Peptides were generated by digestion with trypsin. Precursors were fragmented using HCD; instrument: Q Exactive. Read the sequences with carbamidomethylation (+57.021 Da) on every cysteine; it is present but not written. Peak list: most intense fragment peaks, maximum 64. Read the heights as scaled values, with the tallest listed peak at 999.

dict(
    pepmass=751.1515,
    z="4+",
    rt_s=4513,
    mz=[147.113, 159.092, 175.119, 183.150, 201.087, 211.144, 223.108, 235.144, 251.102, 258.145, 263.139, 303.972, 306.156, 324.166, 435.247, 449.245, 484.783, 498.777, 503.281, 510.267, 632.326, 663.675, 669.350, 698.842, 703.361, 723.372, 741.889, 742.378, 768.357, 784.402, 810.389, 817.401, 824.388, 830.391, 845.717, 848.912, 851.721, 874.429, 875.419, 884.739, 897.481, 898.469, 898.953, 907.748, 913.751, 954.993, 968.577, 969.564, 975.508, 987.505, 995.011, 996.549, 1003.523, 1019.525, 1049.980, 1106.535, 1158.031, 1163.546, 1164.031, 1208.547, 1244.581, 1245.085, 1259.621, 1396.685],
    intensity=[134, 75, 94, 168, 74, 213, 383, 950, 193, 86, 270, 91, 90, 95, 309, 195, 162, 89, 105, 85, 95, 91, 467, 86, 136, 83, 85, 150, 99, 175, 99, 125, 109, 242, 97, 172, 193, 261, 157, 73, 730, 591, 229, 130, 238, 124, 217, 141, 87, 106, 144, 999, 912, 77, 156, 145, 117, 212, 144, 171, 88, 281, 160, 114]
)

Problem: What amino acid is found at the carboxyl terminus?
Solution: Lysine, symbol K.

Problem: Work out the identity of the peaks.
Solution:
* 147.11 = y1 +K
* 503.28 = y4 +DLQ
* 632.33 = y5 +E
* 703.36 = y6 +A
* 817.40 = y7 +N
* 874.43 = y8 +G
* 987.51 = y9 +L
* 1259.62 = y12 +GSQ
* 1396.69 = y13 +H
* 698.84 = y13++
* 848.91 = y16++ +NSV
* 954.99 = y18++ +LV
* 1003.52 = y19++ +P
* 669.35 = y19+++
* 201.09 = b2 +AE
* 784.40 = b7
* 897.48 = b8 +L
* 449.25 = b8++
* 996.55 = b9 +V
* 498.78 = b9++
* 258.15 = y2-NH3
* 995.01 = y19-NH3++
* 183.15 = int PL-CO
* 211.14 = int PL
* 306.16 = int SVH-H2O
* 324.17 = int SVH

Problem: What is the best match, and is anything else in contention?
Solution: AEELRQGLVPLVNSVHGSQLGNAEDLQK (prob. 99%)

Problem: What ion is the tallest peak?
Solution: m/z 996.549 is due to b9, that is, the first 9 residues (AEELRQGLV), charge 1+.

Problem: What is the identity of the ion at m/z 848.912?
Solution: m/z 848.912 is identified as y16++, representing the last 16 residues (NSVHGSQLGNAEDLQK), charge 2+.

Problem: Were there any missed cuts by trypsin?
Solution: The enzyme failed to cut after R5, giving a count of 1.